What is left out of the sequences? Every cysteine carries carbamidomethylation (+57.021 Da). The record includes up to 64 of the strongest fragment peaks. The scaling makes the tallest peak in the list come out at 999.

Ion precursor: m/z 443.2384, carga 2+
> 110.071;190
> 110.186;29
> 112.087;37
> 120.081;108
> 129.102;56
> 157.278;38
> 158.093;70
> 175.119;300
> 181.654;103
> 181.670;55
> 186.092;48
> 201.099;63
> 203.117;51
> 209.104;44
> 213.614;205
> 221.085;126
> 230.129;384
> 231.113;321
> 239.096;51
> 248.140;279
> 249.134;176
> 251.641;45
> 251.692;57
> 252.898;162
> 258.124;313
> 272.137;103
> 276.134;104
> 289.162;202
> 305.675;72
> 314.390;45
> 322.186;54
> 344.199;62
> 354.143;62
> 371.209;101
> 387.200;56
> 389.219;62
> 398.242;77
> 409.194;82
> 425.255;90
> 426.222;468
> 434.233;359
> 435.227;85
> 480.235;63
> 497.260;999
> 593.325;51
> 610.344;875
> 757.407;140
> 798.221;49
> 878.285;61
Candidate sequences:
  QFIAHNR [confident]
Modifications: none
Elemental formula: C39H60N14O10
Calculated monoisotopic mass: 884.4617 Da
Cleavages seen: 6 of 6
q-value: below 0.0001
Source protein: Possible bifunctional enzyme long-chain acyl-CoA synthase and lipase (Rv1683, O33185)
Species: Mycobacterium tuberculosis
Annotated peaks:
110.071,imm H
112.087,imm R-NH3
120.081,imm F
158.093,y1-NH3+
175.119,y1+
209.104,internal-AH
248.140,a2+
249.134,y4++
258.124,b2-H2O+
272.137,y2-NH3+
276.134,b2+
289.162,y2+
305.675,y5++
322.186,internal-IAH
371.209,b3-H2O+
389.219,b3+
409.194,y3-NH3+
426.222,y3+
434.233,parent-H2O++
480.235,y4-NH3+
497.260,y4+
593.325,y5-NH3+
610.344,y5+
757.407,y6+

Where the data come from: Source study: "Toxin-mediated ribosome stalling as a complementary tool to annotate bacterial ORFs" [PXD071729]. Taxon: Mycobacterium tuberculosis H37Rv. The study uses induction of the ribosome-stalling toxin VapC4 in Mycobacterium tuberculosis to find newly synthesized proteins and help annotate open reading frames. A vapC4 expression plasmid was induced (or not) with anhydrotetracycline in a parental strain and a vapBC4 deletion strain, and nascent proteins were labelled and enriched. enzyme=trypsin. Mass spectrometer: Orbitrap Eclipse.